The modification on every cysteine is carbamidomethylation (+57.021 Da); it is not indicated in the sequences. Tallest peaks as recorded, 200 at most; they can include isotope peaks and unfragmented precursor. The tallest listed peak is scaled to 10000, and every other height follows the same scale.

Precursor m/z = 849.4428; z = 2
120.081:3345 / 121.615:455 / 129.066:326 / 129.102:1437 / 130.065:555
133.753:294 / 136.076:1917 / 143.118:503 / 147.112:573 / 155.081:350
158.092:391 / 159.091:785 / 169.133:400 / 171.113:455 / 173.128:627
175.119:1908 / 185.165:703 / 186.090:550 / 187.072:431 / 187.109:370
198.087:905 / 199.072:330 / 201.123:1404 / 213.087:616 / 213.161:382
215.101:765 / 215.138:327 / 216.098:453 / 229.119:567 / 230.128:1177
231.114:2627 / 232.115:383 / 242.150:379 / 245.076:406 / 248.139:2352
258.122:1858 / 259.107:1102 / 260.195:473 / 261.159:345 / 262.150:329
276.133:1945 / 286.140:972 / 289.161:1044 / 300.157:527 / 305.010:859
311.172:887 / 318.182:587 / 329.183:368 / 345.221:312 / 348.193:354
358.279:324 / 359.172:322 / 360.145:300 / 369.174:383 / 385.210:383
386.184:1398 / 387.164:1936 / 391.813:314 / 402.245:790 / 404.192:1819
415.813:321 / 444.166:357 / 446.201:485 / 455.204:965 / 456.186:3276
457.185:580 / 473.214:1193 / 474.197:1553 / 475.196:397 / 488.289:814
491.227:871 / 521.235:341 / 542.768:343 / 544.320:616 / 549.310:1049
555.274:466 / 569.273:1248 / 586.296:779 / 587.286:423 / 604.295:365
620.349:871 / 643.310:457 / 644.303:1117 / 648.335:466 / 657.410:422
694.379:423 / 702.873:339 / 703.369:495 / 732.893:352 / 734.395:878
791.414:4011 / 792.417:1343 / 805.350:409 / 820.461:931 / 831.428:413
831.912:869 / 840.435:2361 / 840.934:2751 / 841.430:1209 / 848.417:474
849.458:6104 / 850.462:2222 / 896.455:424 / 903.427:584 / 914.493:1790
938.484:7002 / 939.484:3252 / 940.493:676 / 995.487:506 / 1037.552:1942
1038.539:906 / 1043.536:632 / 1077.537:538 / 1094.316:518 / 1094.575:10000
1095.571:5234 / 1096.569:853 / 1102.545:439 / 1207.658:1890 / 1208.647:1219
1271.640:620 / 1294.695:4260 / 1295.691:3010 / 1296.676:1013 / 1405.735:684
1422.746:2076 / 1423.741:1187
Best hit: QFQSLGVFGNAFLNR (confidence 99%)
Modified residues: none; Elemental formula: C78H116N22O21; Monoisotopic mass: 1696.8685 Da; Precursor mass error: +1.5 ppm; Matched intensity: 62%; Backbone bonds with an ion: 13 of 14; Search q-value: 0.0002; Measured neutral mass: 1696.871 Da; Order taken from the database: Q1-F2
Fragment assignments: 120.08 F immonium, 143.12 int(LG-CO), 158.09 y1-NH3, 171.11 int(LG), 173.13 int(SL-CO), 175.12 y1, 198.09 int(QS-H2O), 201.12 int(SL), 216.10 int(QS), 248.14 a2, 258.12 b2-H2O, 259.11 b2-NH3, 261.16 int(FL), 276.13 b2, 289.16 y2, 311.17 int(QSL-H2O), 329.18 int(QSL), 386.18 b3-H2O, 387.16 b3-NH3, 402.25 y3, 404.19 b3, 473.21 b4-H2O, 474.20 b4-NH3, 475.20 b4-NH3+i, 491.23 b4, 549.31 y4, 586.30 b5-H2O, 587.29 b5-NH3, 620.35 y5, 644.30 b6-NH3, 702.87 y13-H2O^2, 703.37 y13-NH3^2, 734.40 y6, 791.41 y7, 792.42 y7+i, 840.44 parent-H2O^2, 840.93 parent-NH3^2, 841.43 parent-NH3^2+i, 938.48 y8, 939.48 y8+i, 940.49 y8+2i, 1037.55 y9, 1077.54 y10-NH3, 1094.58 y10, 1095.57 y10+i, 1096.57 y10+2i, 1207.66 y11, 1294.70 y12, 1295.69 y12+i, 1405.74 y13-NH3, 1422.75 y13, 1423.74 y13+i

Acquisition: Enzyme: trypsin. Acquired on Q Exactive HF-X with HCD.